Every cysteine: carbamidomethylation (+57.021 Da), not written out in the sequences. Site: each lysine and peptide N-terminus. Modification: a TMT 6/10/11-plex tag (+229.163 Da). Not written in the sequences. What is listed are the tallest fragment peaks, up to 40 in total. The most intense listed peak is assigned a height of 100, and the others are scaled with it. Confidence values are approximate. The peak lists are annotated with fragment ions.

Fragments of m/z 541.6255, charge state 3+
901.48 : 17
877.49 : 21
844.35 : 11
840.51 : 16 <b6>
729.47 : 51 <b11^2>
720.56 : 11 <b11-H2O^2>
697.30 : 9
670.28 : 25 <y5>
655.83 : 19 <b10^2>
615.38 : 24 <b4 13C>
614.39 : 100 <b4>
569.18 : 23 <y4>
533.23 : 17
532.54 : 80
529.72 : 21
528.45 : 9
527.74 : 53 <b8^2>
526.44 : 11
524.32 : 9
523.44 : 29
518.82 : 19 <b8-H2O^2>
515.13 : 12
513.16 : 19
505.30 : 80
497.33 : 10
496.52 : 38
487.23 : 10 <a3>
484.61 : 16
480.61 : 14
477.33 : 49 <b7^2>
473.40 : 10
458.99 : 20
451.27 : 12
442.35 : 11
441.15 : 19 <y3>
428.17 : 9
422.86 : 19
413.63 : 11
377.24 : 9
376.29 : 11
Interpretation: ALTVPELTQQM(+15.99)F (confidence 99%)
PTMs: oxidation on M11
Calculated monoisotopic mass: 1621.8588 Da
Explained intensity: 44%
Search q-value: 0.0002

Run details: The biological source of the sample is Rattus norvegicus. Conditions of this sample: strain: Han Wistar (RjHan:WI); time: 12 weeks on diet; diet: CDAA and CSAA animals mixed in one TMT plex. The proteins underwent trypsin digestion. Spectra from Orbitrap Fusion Lumos, fragmentation method CID. Expect fragment mass errors of up to 0.5 m/z.